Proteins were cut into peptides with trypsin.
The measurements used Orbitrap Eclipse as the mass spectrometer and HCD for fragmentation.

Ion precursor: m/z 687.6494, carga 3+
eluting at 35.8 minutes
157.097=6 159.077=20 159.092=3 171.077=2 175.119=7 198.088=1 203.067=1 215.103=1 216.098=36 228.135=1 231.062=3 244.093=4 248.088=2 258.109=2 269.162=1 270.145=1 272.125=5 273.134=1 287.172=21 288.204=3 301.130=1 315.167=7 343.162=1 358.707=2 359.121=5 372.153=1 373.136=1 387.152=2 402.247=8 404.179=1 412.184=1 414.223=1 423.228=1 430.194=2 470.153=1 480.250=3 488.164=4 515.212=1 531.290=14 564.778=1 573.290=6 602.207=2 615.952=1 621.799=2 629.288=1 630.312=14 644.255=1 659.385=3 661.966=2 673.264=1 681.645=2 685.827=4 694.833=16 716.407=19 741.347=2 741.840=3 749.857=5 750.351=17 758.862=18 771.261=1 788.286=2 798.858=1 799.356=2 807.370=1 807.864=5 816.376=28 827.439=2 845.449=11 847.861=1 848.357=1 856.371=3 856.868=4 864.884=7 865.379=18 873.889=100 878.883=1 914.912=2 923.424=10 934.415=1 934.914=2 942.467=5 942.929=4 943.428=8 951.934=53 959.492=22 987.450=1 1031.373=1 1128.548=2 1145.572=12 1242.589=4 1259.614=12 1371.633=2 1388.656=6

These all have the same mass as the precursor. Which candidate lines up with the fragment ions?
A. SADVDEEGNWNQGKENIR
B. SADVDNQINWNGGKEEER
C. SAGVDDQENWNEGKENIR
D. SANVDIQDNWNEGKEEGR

C; SAGVDDQENWNEGKENIR. The b and y ions that match come to 10 for A, 5 for B, 27 for C and 4 for D.

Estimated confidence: 99%
Marked peaks:
157.097	int GV
159.077	b2+
159.092	imm W
175.119	y1+
198.088	b3-H2O+
203.067	int DD-CO
215.103	int VD
216.098	b3+
228.135	int NI
231.062	int DD
244.093	int DQ
258.109	int QE
272.125	int GVD
273.134	int NW-CO
287.172	a4+
288.204	y2+
301.130	int NW
315.167	b4+
343.162	int AGVD
358.707	y6++
359.121	int DDQ
372.153	int QEN
373.136	int DQE
387.152	int GVDD
402.247	y3+
412.184	b5-H2O+
414.223	y7-H2O++
423.228	y7++
430.194	b5+
480.250	y8++
488.164	int DDQE
531.290	y4+
564.778	y9-NH3++
573.290	y9++
615.952	y15+++
621.799	y10-NH3++
630.312	y10++
659.385	y5+
681.645	p-H2O+++
685.827	y11-H2O++
694.833	y11++
716.407	y6+
749.857	y12-H2O++
750.351	y12-NH3++
758.862	y12++
807.370	y13-H2O++
807.864	y13-NH3++
816.376	y13++
827.439	y7-H2O+
845.449	y7+
864.884	y14-H2O++
865.379	y14-NH3++
873.889	y14++
914.912	y15-NH3++
923.424	y15++
934.914	b17-H2O++
942.467	y8-NH3+
942.929	y16-H2O++
943.428	y16-NH3++
951.934	y16++
959.492	y8+
987.450	y17++
1128.548	y9-NH3+
1145.572	y9+
1242.589	y10-NH3+
1259.614	y10+
1371.633	y11-NH3+
1388.656	y11+